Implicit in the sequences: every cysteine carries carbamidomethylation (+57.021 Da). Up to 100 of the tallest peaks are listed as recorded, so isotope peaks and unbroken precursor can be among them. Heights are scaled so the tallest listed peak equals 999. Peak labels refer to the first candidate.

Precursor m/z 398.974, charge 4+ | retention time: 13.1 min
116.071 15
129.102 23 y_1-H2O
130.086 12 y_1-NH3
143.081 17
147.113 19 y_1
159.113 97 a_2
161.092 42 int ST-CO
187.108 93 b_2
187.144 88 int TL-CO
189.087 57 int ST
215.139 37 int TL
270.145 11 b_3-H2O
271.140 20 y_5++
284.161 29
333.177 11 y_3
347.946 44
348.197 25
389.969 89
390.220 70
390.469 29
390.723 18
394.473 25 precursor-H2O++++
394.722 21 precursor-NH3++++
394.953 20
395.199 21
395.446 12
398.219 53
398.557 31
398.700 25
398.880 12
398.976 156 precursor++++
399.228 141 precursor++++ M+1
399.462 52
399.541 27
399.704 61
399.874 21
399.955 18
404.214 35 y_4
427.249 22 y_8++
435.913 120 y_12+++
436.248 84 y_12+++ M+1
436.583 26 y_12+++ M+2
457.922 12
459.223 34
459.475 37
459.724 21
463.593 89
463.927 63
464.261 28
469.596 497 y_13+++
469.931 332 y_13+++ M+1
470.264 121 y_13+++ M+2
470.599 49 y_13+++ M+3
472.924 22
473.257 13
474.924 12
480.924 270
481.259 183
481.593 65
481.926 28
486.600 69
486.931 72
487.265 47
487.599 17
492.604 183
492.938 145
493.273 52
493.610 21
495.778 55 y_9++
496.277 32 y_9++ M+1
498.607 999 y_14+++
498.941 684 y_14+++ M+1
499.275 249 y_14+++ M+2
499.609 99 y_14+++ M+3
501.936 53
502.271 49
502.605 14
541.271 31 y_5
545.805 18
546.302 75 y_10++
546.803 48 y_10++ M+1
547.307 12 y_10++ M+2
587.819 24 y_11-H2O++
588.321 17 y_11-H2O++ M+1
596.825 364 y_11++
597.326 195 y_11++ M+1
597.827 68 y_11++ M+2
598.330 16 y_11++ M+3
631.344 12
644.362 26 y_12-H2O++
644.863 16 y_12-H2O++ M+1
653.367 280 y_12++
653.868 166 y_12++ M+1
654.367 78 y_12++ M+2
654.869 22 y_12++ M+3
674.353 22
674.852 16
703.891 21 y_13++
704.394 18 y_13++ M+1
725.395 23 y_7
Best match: VSTLTTHKAIHAGEK
Probability correct: 0.99
PTMs: none | Formula: C69H117N21O22 | Intensity explained: 71% | Bonds covered: 12 of 14

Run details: Recorded for this sample: run type: standard. Fragmentation by HCD. Sample: chemically synthesised peptides.